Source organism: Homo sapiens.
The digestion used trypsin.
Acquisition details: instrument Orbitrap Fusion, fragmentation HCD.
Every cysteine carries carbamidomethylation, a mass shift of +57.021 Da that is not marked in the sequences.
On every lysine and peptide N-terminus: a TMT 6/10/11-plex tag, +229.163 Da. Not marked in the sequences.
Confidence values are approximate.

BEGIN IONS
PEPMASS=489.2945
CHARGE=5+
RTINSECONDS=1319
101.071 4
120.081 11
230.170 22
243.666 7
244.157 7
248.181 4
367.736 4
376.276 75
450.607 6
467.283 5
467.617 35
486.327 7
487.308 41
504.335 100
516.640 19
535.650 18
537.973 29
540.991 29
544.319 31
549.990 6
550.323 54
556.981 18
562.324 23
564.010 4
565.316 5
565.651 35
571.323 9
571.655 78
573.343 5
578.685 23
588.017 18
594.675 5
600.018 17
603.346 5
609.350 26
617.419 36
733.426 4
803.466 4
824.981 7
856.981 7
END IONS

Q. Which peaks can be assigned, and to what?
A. 101.071 Imm-Q; 120.081 Imm-F; 230.170 whole tag; 244.157 y2-NH3++; 367.736 b2++; 376.276 y1; 450.607 b5+++; 486.327 y2-H2O; 487.308 y2-NH3; 504.335 y2; 537.973 b7+++; 571.655 b8+++; 609.350 b9+++; 617.419 y3; 856.981 b8++

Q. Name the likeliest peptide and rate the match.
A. M(+15.99)KEEKDFTILQK
Reliability: confident, 99%
Other candidates: n/a